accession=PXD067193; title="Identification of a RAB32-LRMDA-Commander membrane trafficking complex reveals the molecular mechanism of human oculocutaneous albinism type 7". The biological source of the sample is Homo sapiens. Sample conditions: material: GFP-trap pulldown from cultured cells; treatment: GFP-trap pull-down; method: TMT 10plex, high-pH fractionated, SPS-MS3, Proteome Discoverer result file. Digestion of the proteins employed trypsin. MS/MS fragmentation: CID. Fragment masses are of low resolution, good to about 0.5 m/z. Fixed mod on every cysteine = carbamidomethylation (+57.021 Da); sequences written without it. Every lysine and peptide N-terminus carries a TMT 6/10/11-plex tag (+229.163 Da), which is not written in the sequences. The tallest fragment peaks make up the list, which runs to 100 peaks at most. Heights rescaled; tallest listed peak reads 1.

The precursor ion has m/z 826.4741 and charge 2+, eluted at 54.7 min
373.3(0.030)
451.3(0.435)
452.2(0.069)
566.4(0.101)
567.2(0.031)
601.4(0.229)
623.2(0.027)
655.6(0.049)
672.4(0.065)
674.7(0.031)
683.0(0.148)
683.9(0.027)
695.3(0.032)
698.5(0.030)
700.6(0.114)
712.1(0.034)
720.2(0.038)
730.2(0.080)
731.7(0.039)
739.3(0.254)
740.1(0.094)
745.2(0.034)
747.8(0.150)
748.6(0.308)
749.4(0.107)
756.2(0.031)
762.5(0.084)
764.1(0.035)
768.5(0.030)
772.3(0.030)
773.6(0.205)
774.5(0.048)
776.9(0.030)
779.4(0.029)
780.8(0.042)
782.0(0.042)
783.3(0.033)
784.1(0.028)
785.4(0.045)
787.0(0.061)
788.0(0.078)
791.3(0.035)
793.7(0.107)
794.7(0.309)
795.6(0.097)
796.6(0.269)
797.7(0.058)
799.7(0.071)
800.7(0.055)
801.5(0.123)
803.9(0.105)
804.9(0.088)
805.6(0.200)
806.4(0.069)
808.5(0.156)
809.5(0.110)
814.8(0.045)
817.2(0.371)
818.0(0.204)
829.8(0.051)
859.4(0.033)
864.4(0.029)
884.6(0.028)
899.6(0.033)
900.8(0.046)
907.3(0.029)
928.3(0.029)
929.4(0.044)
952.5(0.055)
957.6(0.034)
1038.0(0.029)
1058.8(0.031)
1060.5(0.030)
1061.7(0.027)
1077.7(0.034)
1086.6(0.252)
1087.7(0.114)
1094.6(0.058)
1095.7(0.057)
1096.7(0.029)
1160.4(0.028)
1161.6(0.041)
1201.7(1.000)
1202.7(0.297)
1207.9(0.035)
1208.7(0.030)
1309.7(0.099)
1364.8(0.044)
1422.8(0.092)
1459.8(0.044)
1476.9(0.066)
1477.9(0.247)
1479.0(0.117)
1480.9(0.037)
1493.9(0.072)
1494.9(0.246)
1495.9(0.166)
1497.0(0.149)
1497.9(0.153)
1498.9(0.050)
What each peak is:
451.3 y3 +YIR
566.4 y4 +D
695.3 y5 +E
952.5 y7 +EQ
1309.7 y8 +K
700.6 b2 +IK
957.6 b4 +EQ
1086.6 b5 +E
1201.7 b6 +D
601.4 b6^2+
1364.8 b7 +Y
683.0 b7^2+
1477.9 b8 +I
1459.8 b8-18
801.5 a3
817.2 parent-18^2+
452.2 y3 13C
567.2 y4 13C
1087.7 b5 13C
1202.7 b6 13C
1479.0 b8 13C
Possible peptides:
1) IKEQEDYIR (secure)
Calculated monoisotopic mass: 1650.9347 Da
Precursor error: -0.6 ppm
Bonds covered: 7 of 8
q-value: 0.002
Precursor neutral mass: 1650.934 Da